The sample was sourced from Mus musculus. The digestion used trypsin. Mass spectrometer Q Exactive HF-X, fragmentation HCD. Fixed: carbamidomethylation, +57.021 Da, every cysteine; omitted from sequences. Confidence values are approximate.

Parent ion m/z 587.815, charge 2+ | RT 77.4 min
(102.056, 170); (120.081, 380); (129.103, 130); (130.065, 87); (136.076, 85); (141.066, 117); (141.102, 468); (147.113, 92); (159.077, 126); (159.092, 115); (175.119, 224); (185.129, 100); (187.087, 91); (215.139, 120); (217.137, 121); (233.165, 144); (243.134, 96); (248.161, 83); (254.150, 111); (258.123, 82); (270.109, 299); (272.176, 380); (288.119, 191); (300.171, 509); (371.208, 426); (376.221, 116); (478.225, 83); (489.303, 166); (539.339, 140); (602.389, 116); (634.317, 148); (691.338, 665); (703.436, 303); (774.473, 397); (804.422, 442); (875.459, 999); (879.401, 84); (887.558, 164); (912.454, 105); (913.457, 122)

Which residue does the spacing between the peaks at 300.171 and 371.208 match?
The match is alanine (A): gap 71.037, residue mass 71.037.

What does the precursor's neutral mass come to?
1173.615 Da. Working: subtract the proton mass 1.00728 from the m/z, then multiply by 2.

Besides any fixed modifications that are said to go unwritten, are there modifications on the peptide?
No modification to report.

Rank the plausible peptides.
IWALGGVTSDR, probability 0.99

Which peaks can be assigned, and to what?
175.119 is y1; 478.225 is y4; 634.317 is y6; 691.338 is y7; 804.422 is y8; 875.459 is y9; 300.171 is b2; 371.208 is b3; 272.176 is a2; 185.129 is AL internal; 258.123 is WA internal; 159.092 is imm. W
Likely interfering peptide: ASELATLIQTK, 2+, precursor 587.84. Ions: 147.113 is y1; 159.077 is b2; 248.161 is y2; 288.119 is b3; 376.221 is y3; 489.303 is y4; 602.389 is y5; 703.436 is y6; 774.473 is y7; 887.558 is y8